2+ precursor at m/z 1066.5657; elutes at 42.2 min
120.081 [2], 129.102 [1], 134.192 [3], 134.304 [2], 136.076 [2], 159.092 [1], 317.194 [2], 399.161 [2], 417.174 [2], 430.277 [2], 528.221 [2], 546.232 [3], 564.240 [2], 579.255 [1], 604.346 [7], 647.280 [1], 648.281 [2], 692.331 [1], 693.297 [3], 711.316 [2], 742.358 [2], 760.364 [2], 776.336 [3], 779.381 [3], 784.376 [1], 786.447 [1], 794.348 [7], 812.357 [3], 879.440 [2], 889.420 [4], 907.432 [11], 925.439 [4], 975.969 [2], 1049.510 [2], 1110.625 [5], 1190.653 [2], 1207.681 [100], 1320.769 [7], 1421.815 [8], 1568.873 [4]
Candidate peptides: {"GASGGSFFTIPPQVQVEIAAR": "highly likely"}
Mods: none | Chemical formula: C96H150N26O29 | Error: +5.0 ppm | Backbone bonds with an ion: 9 of 20 | Protein: C4-type zinc ribbon domain-containing protein (Celly_0593, F0RAN5) | Position in protein: 206-226 | Taxon: Cellulophaga lytica | Precursor neutral mass: 2131.117 Da
Identified fragments: 1207.68 [y11]; 907.43 [b10-H2O]; 1421.82 [y13]; 1320.77 [y12]; 604.35 [y11^2]; 794.35 [b9-H2O]; 1110.63 [y10]; 925.44 [b10]; 1568.87 [y14]; 546.23 [b7-H2O]; 693.30 [b8-H2O]; 812.36 [b9]; 399.16 [b6-H2O]; 120.08 [immonium F]; 564.24 [b7]; 1190.65 [y11-NH3]; 711.32 [b8]; 417.17 [b6]; 430.28 [y4]; 317.19 [y3]; 786.45 [y7]

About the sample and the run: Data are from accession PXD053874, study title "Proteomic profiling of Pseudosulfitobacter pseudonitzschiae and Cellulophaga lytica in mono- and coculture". Species listed for the study: Cellulophaga lytica and Pseudosulfitobacter pseudonitzschiae. Sample conditions: material: cells from agar colonies; medium: RMAR agar (1.2% agar). The peptides result from digestion with trypsin. The spectra come from Orbitrap Exploris 480, and fragmentation was by HCD.